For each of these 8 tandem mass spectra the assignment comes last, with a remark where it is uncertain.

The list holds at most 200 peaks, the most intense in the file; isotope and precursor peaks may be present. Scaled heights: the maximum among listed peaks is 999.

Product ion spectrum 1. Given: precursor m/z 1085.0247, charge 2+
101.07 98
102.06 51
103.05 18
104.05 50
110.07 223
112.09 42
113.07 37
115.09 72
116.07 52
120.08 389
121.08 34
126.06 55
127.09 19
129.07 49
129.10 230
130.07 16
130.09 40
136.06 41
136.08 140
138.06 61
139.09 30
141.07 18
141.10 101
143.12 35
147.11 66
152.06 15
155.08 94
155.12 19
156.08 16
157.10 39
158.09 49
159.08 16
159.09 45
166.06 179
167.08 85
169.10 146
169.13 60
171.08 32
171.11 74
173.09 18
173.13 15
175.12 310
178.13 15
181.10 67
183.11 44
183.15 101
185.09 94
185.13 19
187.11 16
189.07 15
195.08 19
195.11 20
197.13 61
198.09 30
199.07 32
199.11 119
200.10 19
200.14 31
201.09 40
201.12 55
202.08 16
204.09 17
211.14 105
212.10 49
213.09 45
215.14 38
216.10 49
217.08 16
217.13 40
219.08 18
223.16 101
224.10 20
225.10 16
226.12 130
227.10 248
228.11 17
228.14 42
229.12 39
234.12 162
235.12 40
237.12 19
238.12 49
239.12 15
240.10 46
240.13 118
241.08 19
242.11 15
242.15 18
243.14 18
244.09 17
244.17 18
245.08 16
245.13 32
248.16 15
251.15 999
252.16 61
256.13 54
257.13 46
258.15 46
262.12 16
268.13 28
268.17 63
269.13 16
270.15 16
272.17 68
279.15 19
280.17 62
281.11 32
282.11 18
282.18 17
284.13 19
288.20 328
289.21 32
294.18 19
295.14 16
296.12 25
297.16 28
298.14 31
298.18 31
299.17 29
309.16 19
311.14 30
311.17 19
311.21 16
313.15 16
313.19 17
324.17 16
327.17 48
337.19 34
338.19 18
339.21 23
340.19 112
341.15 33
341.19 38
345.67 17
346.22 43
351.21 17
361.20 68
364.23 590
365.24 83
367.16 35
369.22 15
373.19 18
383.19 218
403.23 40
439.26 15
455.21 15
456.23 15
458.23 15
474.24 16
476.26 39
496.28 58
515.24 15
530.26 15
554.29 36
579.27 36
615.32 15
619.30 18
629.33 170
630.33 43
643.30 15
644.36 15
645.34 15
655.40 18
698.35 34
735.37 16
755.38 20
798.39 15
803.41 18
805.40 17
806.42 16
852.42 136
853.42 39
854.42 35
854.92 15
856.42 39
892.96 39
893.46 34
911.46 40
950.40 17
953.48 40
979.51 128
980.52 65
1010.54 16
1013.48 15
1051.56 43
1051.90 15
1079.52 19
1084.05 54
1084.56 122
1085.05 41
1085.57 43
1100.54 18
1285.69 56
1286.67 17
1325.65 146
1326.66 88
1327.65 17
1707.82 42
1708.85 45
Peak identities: 175.12 y1 +R, 288.20 y2 +I, 403.23 y3 +D, 629.33 y5 +PE, 950.40 y8 +PGS(+79.97), 251.15 b2 +IH, 364.23 b3 +I, 158.09 y1-NH3, 698.35 y6-H3PO4, 852.42 y8-H3PO4, 953.48 y9-H3PO4, 1100.54 y10-H3PO4, 1325.65 y12-H3PO4, 1707.82 y16-H3PO4, 346.22 b3-H2O, 223.16 a2, 127.09 int. PG-CO, 143.12 int. GL-CO, 155.08 int. PG, 171.11 int. GL, 181.10 int. TP-H2O, 183.15 int. IP-CO, 185.09 int. DP-CO, 199.11 int. TP, 201.12 int. LD-CO, 211.14 int. IP, 213.09 int. DP, 217.08 int. ED-CO, 226.12 int. PQ, 227.10 int. PE, 229.12 int. LD, 238.12 int. TPG-H2O, 245.08 int. ED, 256.13 int. TPG, 268.17 int. IPG, 341.15 int. DPQ, 373.19 int. PQF, 383.19 int. PGLD, 455.21 int. PEDI, 474.24 int. PQFT, 101.07 imm(Q), 102.06 imm(E), 110.07 imm(H), 112.09 imm(R-NH3), 120.08 imm(F), 121.08 imm(F) M+1, 228.11 int. PE M+1, 252.16 b2 M+1, 289.21 y2 M+1, 365.24 b3 M+1, 630.33 y5 M+1, 853.42 y8-H3PO4 M+1, 854.42 y8-H3PO4 M+2, 1326.66 y12-H3PO4 M+1, 1327.65 y12-H3PO4 M+2, 1708.85 y16-H3PO4 M+1
Candidates, best first:
  IHIPGLDPQFTPGS(+79.97)PEDIR [90%]
  IHIPGLDPQFT(+79.97)PGSPEDIR [10%]
The peaks do not settle the modification site.
Modifications: phosphorylation on S14; Chemical formula: C94H146N25O32P; Monoisotopic mass: 2168.0303 Da; Mass error: +2.1 ppm; Intensity explained: 53%

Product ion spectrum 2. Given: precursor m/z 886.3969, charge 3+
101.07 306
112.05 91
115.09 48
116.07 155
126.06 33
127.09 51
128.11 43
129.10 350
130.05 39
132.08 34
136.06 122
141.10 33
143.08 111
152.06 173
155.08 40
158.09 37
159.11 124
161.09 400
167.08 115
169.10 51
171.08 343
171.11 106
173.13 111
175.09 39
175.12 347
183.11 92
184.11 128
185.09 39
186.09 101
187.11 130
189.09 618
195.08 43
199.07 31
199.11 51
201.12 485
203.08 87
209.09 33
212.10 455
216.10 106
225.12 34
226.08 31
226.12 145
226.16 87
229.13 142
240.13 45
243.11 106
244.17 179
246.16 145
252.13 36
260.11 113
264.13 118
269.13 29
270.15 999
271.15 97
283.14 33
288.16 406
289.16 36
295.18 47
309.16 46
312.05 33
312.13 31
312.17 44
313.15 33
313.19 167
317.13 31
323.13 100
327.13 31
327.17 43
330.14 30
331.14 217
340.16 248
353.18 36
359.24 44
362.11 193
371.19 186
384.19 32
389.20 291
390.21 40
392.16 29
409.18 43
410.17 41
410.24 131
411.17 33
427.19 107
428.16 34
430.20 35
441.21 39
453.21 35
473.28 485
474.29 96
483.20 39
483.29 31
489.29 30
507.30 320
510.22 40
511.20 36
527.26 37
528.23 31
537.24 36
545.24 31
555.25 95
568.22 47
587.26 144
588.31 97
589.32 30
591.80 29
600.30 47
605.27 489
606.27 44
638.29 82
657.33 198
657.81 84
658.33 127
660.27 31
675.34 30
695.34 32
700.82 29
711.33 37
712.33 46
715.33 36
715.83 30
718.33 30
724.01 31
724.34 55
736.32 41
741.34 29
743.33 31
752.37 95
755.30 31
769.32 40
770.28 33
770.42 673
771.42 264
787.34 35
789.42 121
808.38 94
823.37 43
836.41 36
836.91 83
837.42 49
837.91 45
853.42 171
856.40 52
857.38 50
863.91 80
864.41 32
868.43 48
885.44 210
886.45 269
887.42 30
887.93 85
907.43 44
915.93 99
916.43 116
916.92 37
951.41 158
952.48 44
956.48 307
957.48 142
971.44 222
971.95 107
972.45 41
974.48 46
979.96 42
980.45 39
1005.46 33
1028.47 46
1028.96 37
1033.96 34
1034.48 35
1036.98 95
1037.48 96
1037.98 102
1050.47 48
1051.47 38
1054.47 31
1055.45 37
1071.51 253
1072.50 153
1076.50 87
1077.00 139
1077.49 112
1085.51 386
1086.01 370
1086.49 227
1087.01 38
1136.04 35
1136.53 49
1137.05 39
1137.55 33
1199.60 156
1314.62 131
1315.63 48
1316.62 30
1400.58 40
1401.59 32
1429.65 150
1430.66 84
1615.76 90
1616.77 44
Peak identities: none
Candidates, best first: not identified

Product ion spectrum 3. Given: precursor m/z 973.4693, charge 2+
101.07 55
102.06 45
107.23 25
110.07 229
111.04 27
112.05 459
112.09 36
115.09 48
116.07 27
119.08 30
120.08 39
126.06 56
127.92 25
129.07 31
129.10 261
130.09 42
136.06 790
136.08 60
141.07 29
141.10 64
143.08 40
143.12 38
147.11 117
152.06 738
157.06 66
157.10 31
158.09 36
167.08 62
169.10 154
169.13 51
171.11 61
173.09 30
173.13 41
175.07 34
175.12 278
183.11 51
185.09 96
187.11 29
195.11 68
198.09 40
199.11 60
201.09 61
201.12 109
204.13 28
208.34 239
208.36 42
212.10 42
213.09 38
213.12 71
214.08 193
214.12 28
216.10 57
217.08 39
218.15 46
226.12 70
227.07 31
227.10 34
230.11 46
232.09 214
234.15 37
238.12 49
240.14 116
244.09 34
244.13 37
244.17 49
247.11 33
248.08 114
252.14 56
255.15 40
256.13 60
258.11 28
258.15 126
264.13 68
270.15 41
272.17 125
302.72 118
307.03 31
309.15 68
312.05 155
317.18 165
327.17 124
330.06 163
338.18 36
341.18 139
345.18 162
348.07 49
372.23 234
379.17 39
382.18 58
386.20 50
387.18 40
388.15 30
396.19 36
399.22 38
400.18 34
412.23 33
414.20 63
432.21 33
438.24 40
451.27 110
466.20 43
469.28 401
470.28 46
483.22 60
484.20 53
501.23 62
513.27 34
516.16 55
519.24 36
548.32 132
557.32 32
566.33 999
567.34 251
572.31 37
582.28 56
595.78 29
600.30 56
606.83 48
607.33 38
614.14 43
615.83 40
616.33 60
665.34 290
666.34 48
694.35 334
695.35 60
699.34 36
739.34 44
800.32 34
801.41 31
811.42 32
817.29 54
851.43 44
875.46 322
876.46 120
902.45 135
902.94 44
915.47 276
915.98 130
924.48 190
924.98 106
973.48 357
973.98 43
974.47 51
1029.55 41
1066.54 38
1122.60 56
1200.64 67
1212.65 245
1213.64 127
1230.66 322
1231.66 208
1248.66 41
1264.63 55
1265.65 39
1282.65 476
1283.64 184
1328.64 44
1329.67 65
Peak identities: 147.11 y1 +K, 218.15 y2 +A, 372.23 y4 +PG, 469.28 y5 +P, 566.33 y6 +P, 1328.64 y13, 175.07 b2 +SS, 232.09 b3 +G, 345.18 b4 +L, 432.21 b5 +S, 519.24 b6 +S, 1029.55 b11, 739.34 b15++, 129.10 y1-H2O, 130.09 y1-NH3, 201.12 y2-NH3, 258.15 y3-NH3, 1230.66 y13-H3PO4, 615.83 y13-H3PO4++, 157.06 b2-H2O, 214.08 b3-H2O, 327.17 b4-H2O, 414.20 b5-H2O, 501.23 b6-H2O, 600.30 b7-H2O, 1282.65 b14-H3PO4, 851.43 b19-H3PO4++, 317.18 a4, 924.48 precursor-H3PO4++, 973.48 precursor++, 226.12 int. PGA, 238.12 int. PAS-H2O, 252.14 int. PPG, 256.13 int. PAS, 412.23 int. PASR, 112.09 imm(R-NH3), 470.28 y5 M+1, 567.34 y6 M+1, 616.33 y13-H3PO4++ M+1, 924.98 precursor-H3PO4++ M+1, 973.98 precursor++ M+1, 974.47 precursor++ M+2, 1231.66 y13-H3PO4 M+1, 1283.64 b14-H3PO4 M+1
Candidates, best first:
  SSGLSSVPASRPSS(+79.97)PPPGAK [95%]
Modifications: phosphorylation on S14; Chemical formula: C79H133N24O31P; Monoisotopic mass: 1944.9306 Da; Mass error: -3.4 ppm; Intensity explained: 39%

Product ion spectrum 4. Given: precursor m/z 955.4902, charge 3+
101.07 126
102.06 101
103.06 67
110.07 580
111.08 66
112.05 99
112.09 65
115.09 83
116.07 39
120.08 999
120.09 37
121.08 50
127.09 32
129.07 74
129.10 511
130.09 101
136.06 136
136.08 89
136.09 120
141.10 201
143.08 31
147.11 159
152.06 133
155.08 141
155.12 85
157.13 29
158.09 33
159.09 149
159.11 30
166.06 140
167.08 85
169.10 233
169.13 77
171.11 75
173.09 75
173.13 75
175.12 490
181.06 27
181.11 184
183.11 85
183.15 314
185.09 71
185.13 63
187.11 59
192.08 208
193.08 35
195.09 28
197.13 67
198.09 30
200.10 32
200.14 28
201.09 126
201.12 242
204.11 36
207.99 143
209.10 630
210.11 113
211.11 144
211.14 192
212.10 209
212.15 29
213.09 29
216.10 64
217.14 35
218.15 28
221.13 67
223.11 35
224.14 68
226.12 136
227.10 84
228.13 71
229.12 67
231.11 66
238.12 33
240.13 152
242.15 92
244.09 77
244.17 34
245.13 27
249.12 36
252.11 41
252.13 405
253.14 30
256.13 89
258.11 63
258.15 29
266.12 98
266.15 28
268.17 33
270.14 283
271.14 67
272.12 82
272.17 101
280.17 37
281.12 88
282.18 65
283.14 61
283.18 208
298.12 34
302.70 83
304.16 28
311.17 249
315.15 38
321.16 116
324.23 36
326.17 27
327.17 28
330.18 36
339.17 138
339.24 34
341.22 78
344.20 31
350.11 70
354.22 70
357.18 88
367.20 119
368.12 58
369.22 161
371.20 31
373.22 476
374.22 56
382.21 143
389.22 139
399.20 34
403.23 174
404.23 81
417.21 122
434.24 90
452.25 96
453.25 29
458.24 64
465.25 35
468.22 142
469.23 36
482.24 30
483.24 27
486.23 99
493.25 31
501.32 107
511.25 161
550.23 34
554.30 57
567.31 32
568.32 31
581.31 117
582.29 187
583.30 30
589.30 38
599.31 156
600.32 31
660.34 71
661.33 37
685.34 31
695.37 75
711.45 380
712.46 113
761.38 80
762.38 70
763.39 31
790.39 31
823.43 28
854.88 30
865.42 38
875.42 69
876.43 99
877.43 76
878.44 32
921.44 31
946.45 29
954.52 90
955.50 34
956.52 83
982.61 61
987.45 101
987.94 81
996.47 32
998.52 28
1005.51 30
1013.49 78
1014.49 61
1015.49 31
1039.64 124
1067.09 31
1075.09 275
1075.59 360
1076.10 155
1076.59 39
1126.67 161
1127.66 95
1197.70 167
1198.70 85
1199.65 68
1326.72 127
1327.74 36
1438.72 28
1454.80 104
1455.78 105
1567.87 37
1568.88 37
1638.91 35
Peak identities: none
Candidates, best first: no reliable match

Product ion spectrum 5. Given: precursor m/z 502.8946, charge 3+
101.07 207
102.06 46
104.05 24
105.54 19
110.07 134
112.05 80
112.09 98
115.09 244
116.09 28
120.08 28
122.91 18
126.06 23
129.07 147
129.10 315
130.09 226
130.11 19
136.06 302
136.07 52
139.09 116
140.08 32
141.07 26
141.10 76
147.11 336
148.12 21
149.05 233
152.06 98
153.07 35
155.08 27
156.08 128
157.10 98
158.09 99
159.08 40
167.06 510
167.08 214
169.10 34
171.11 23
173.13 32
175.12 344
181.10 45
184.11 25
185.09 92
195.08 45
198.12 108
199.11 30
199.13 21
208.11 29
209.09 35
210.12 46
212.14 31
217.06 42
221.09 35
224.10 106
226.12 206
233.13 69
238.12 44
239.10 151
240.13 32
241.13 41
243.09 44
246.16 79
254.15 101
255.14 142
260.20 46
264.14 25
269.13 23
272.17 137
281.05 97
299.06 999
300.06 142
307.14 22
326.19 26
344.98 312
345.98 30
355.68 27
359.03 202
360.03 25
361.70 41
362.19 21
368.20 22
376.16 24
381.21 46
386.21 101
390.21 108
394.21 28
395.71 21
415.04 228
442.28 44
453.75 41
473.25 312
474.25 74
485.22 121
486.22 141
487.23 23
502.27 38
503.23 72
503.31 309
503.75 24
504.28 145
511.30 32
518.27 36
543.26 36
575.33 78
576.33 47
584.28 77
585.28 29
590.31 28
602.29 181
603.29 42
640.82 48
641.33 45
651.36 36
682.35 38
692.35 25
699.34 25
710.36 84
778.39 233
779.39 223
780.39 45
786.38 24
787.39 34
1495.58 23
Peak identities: 175.12 y1 +R, 272.17 y2 +P, 473.25 y4 +SN, 602.29 y5 +E, 699.34 y6 +P, 786.38 y7 +S, 129.07 b2 +GA, 386.21 b4 +TR, 158.09 y1-NH3, 255.14 y2-NH3, 584.28 y5-H2O, 590.31 y11-H3PO4++, 640.82 y12-H3PO4++, 368.20 b4-H2O, 233.13 b5-H2O++, 710.36 b8-H3PO4, 355.68 b8-H3PO4++, 101.07 a2, 102.06 imm(E), 112.09 imm(R-NH3), 474.25 y4 M+1, 585.28 y5-H2O M+1, 603.29 y5 M+1, 641.33 y12-H3PO4++ M+1
Candidates, best first:
  GATRPS(+79.97)ASPESNPR [50%]
  GATRPSAS(+79.97)PESNPR [35%]
  GAT(+79.97)RPSASPESNPR [10%]
The peaks do not settle the modification site.

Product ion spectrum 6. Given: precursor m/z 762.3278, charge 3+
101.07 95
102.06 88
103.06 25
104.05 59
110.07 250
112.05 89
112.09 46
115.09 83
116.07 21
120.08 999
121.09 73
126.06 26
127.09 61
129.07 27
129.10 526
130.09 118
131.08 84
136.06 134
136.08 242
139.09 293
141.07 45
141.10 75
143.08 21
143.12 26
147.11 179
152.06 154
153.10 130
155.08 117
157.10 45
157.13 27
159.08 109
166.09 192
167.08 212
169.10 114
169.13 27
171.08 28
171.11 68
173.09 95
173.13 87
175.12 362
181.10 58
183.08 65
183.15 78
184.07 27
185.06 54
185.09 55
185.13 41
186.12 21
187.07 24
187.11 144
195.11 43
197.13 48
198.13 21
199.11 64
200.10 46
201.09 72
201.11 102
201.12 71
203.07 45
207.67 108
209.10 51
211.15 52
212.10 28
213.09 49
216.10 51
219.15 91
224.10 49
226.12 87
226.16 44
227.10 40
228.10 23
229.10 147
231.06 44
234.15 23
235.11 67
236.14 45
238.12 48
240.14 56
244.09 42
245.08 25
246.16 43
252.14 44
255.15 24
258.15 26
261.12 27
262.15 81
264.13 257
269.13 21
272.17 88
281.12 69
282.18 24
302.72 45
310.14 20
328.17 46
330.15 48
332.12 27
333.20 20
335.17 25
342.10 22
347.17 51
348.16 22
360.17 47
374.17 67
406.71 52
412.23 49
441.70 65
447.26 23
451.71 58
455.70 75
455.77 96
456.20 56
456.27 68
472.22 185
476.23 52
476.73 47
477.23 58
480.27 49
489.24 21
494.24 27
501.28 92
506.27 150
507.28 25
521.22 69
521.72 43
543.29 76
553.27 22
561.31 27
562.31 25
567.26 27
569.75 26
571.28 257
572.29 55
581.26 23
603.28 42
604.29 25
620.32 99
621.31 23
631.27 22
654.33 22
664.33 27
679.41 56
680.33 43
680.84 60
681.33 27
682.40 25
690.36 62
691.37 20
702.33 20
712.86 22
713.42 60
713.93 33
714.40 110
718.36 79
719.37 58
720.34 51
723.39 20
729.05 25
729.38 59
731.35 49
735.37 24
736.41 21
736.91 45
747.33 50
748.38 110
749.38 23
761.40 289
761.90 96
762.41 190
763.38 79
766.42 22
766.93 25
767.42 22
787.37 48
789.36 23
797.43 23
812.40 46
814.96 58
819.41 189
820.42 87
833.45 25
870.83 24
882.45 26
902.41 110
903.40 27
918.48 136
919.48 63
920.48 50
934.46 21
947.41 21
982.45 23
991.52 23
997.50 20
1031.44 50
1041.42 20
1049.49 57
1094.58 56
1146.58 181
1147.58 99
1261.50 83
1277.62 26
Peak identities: 175.12 y1 +R, 246.16 y2 +A, 506.27 y4 +PY, 620.32 y5 +N, 748.38 y6 +Q, 819.41 y7 +A, 918.48 y8 +V, 1146.58 y10 +PM, 1277.62 y11 +M, 789.36 y13++ +HY, 489.24 y4-NH3, 603.28 y5-NH3, 731.35 y6-NH3, 167.08 b2-H3PO4, 264.13 b3-H3PO4, 335.17 b4-H3PO4, 747.33 b7-H3PO4, 374.17 b7-H3PO4++, 455.70 b8-H3PO4++, 1041.42 b9-H3PO4, 521.22 b9-H3PO4++, 569.75 b10-H3PO4++, 328.17 int. PMV, 581.26 int. PAM(+15.99)QH, 101.07 imm(Q), 104.05 imm(M), 110.07 imm(H), 112.09 imm(R-NH3), 136.08 imm(Y), 456.20 b8-H3PO4++ M+1, 507.28 y4 M+1, 521.72 b9-H3PO4++ M+1, 604.29 y5-NH3 M+1, 749.38 y6 M+1, 820.42 y7 M+1, 919.48 y8 M+1, 920.48 y8 M+2, 1147.58 y10 M+1
Candidates, best first:
  S(+79.97)PPAM(+15.99)QHYMPMVAQNPYAR [98%]
Modifications: phosphorylation on S1 and oxidation on M5; Chemical formula: C96H146N27O30PS3; Monoisotopic mass: 2283.9629 Da; Mass error: -0.6 ppm; Intensity explained: 24%

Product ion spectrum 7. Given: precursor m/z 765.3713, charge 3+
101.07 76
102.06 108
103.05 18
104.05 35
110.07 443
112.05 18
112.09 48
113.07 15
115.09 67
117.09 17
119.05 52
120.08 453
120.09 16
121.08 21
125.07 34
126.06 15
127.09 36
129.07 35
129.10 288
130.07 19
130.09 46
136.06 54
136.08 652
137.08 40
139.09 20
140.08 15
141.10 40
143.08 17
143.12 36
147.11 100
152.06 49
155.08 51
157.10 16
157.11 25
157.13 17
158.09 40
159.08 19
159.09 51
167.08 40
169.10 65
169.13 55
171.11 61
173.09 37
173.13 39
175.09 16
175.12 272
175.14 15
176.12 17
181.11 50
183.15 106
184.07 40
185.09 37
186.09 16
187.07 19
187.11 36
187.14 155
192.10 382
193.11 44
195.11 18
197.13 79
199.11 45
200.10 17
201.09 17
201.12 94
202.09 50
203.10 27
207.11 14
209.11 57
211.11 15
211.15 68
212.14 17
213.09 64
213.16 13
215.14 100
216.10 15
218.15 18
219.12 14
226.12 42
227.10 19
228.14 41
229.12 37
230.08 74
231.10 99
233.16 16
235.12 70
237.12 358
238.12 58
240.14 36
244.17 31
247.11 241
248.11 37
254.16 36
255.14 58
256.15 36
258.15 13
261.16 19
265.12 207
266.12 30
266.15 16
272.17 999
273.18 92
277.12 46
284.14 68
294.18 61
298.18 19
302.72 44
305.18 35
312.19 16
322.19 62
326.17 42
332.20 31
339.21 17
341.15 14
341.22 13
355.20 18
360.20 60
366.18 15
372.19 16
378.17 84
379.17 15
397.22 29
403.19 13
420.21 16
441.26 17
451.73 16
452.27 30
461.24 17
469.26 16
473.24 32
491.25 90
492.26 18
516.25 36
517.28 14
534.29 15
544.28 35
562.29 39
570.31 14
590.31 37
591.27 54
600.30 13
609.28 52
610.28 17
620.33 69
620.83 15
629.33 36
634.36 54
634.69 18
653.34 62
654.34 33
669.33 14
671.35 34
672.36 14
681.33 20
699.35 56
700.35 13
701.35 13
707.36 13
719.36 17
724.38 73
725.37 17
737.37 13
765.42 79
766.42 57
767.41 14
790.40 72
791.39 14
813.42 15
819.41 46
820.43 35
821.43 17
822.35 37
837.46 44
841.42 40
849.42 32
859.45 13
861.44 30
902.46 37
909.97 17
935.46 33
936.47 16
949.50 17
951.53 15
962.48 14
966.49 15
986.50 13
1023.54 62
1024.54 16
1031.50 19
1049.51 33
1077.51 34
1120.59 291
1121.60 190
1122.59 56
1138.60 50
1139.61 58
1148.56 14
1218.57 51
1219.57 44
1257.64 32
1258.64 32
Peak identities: none
Candidates, best first: unidentified

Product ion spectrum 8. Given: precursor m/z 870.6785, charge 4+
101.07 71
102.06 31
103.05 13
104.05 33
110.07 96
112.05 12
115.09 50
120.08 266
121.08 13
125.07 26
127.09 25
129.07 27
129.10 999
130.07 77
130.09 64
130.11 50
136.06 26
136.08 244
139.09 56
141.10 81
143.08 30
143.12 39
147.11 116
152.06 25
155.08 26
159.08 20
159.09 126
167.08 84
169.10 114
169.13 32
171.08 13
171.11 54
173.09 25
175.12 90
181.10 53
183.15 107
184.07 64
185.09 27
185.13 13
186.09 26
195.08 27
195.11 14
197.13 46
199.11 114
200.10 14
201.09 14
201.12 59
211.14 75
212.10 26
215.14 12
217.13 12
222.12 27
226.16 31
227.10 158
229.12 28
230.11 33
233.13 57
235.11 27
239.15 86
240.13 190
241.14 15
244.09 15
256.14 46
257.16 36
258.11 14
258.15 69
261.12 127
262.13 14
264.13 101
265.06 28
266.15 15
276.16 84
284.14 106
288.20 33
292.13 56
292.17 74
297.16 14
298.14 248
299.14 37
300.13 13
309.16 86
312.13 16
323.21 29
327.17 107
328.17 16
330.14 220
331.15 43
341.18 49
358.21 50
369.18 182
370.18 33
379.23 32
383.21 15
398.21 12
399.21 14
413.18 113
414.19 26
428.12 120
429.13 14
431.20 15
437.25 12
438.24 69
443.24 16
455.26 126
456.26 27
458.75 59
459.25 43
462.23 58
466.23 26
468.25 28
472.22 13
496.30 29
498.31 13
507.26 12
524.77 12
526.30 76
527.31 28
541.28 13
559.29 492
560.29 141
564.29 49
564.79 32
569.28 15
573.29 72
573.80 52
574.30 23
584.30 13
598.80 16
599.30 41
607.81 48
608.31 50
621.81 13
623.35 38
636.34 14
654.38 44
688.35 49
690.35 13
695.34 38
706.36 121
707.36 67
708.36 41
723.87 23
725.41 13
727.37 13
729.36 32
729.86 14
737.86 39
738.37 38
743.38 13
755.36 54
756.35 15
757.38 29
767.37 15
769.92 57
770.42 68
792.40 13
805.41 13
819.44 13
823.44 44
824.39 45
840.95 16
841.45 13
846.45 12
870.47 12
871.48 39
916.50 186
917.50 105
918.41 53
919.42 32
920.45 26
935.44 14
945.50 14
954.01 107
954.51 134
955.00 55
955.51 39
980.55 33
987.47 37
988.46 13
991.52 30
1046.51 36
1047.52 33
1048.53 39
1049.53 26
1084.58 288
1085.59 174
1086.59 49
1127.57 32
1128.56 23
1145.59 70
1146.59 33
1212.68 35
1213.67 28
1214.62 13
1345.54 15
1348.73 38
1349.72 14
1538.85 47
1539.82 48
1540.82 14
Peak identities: none
Candidates, best first: unknown

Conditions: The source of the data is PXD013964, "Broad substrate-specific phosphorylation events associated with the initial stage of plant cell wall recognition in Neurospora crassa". Sample: Neurospora crassa. Acquired on Q Exactive.